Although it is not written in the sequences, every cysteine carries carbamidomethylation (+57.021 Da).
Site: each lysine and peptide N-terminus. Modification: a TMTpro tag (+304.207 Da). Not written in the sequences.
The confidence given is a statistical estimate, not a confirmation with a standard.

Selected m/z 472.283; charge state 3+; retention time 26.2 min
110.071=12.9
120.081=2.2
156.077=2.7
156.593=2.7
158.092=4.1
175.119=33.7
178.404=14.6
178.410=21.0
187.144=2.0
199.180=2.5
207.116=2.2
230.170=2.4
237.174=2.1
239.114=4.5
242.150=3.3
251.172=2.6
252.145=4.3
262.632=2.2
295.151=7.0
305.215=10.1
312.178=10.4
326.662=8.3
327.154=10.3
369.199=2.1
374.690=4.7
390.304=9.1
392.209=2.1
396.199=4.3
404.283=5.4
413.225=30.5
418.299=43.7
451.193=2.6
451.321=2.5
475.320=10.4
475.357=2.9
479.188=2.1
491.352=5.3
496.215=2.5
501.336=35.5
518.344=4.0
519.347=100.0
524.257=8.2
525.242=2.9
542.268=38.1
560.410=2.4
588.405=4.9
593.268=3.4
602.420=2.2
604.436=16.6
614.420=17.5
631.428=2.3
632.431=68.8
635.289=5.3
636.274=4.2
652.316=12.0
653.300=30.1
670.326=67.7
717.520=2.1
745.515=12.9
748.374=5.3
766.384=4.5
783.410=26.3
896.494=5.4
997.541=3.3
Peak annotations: 110.071 [imm(H)]; 156.593 [y2^2+]; 158.092 [y1-17]; 175.119 [y1]; 207.116 [y3^2+]; 239.114 [internal TH]; 242.150 [internal LQ]; 262.632 [y4-18^2+]; 295.151 [y2-17]; 305.215 [intact tag]; 312.178 [y2]; 326.662 [y5-18^2+]; 327.154 [y5-17^2+]; 390.304 [a1]; 392.209 [y6^2+]; 396.199 [y3-17]; 413.225 [y3]; 418.299 [b1]; 491.352 [a2]; 496.215 [internal QETH]; 501.336 [b2-18]; 519.347 [b2]; 524.257 [y4-18]; 525.242 [y4-17]; 542.268 [y4]; 604.436 [a3]; 614.420 [b3-18]; 632.431 [b3]; 652.316 [y5-18]; 653.300 [y5-17]; 670.326 [y5]; 717.520 [a4]; 745.515 [b4]; 766.384 [y6-17]; 783.410 [y6]; 896.494 [y7]; 997.541 [y8]
Sequence: LTLLQETHR, very high, 99%
Intensity explained: 84%
Backbone bonds with an ion: 8 of 8
Protein match: Intron Large complex component GCFC2 (GCFC2, P16383)
Protein positions: 279-287
Measured neutral mass: 1413.827 Da

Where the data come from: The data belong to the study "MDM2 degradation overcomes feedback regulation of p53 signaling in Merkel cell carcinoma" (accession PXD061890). Sample from Homo sapiens. Enzymatic digestion was performed using trypsin. The instrument was Orbitrap Fusion Lumos, and the fragmentation method was HCD.